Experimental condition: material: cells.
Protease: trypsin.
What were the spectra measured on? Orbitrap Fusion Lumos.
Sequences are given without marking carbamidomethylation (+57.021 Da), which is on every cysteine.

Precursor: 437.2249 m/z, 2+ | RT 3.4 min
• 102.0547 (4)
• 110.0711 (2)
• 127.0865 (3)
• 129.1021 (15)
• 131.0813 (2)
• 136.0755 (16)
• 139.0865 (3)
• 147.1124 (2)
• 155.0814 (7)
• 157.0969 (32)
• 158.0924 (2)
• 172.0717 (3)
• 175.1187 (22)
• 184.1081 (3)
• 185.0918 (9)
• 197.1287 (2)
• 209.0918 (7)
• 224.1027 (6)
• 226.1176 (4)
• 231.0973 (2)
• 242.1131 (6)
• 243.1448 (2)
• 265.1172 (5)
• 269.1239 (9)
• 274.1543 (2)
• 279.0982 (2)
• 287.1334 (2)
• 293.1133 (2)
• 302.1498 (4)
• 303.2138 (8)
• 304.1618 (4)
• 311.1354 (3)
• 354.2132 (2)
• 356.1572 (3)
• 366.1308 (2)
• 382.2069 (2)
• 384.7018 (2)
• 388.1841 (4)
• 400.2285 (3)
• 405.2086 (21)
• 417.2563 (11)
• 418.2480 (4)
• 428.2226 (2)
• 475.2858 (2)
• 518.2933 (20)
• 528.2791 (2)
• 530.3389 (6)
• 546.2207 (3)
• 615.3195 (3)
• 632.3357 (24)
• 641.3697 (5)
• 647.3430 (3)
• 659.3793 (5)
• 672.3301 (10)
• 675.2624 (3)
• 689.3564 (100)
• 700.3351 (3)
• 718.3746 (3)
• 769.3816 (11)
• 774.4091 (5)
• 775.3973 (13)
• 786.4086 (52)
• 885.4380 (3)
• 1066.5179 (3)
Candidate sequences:
#1 SPGNLTER (prob. 0.99)
Modifications: none
Calculated mass: 872.4352 Da
Mass error: +0.1 ppm
Intensity explained: 69%
Bonds covered: 7 of 7
Precursor neutral mass: 872.435 Da
Order taken from the database: none
Fragment annotation:
  102.05 imm E
  127.09 internal PG-CO
  155.08 internal PG
  157.10 a2+
  158.09 y1-NH3+
  172.07 internal GN
  175.12 y1+
  185.09 b2+
  224.10 b3-H2O+
  231.10 internal TE
  242.11 b3+
  269.12 internal PGN
  287.13 y2-NH3+
  304.16 y2+
  356.16 b4+
  382.21 internal PGNL
  384.70 y7-H2O++
  388.18 y3-NH3+
  405.21 y3+
  428.22 precursor-H2O++
  518.29 y4+
  632.34 y5+
  672.33 y6-NH3+
  689.36 y6+
  769.38 y7-NH3+
  786.41 y7+